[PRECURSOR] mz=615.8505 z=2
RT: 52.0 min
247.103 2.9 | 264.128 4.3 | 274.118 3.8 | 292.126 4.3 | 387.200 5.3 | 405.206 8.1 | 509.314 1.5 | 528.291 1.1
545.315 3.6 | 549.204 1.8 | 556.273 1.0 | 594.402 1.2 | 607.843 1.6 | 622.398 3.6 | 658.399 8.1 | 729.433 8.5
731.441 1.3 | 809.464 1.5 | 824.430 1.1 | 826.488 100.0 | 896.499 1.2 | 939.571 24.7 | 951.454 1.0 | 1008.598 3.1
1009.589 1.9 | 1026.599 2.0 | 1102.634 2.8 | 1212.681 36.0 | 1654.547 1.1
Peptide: QYLPAIRALW
Estimated confidence: 99%
Also possible: none found
Modifications: none
Elemental formula: C60H91N15O13
Calculated monoisotopic mass: 1229.6921 Da
Precursor error: -4.6 ppm
Share of listed intensity explained: 80%
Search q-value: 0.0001
Explained peaks: 264.128 [a2], 274.118 [b2-18], 292.126 [b2], 387.200 [b3-18], 405.206 [b3], 509.314 [int(PAIRA)], 528.291 [y4-17], 545.315 [y4], 556.273 [b5-17], 622.398 [int(PAIRAL)], 658.399 [y5], 729.433 [y6], 809.464 [y7-17], 826.488 [y7], 896.499 [b8-17], 939.571 [y8], 1008.598 [b9-18], 1009.589 [b9-18 isotope], 1026.599 [b9], 1102.634 [y9]

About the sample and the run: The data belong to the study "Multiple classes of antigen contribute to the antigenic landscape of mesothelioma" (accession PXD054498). The sample was sourced from Homo sapiens. Pleural effusion cells lysed; HLA class I complexes immunoprecipitated with W6/32 on Protein A resin, eluted with 10% acetic acid, filtered through a 5 kDa cutoff; Evosep One Whisper 20 SPD, timsTOF Pro 2 DDA with iRT peptides. The sample: material: pleural effusion cells; clinical group: epithelioid malignant pleural mesothelioma; extract: HLA class I peptides (W6/32 immunoprecipitation). Digestion enzyme: none used. Data were collected on Bruker Daltonics timsTOF series.